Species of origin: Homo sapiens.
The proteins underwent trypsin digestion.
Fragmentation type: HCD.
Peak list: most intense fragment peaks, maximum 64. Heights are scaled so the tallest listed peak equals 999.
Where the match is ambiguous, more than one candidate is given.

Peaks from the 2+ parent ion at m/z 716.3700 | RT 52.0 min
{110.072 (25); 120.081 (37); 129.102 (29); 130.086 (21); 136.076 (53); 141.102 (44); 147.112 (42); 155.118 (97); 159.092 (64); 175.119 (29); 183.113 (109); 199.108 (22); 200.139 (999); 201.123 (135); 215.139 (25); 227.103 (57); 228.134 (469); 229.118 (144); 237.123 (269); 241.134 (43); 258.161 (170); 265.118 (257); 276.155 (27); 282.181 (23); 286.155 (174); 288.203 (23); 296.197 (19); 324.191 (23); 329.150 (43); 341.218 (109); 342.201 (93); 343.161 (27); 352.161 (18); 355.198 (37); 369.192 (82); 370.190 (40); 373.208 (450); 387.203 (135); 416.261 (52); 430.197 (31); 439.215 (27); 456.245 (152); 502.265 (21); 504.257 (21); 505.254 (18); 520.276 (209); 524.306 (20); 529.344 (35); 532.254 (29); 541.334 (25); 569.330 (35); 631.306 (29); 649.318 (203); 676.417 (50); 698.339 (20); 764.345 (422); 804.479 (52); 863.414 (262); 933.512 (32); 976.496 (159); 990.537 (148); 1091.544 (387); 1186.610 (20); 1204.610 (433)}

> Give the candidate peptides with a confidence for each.
* NILDLVN(+0.98)EFPEK, very strong

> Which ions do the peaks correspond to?
120.081  F immonium
129.102  y1-H2O
130.086  y1-NH3
147.112  y1
199.108  int PE-CO
200.139  a2
201.123  int LD-CO
227.103  int PE
228.134  b2
229.118  int LD
276.155  y2
324.191  b3-NH3
341.218  b3
342.201  int ILD
355.198  y3-H2O
373.208  y3
439.215  b4-NH3
456.245  b4
502.265  y4-H2O
520.276  y4
541.334  a5
569.330  b5
631.306  y5-H2O
649.318  y5
764.345  y6
863.414  y7
976.496  y8
1204.610  y10

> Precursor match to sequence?
The m/z should be 716.3719 in theory, so the error is -2.7 ppm.

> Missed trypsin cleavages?
No missed cleavages.

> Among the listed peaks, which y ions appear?
y1, y2, y3, y4, y5, y6, y7, y8 and y10.

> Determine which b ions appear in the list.
b2, b3, b4 and b5.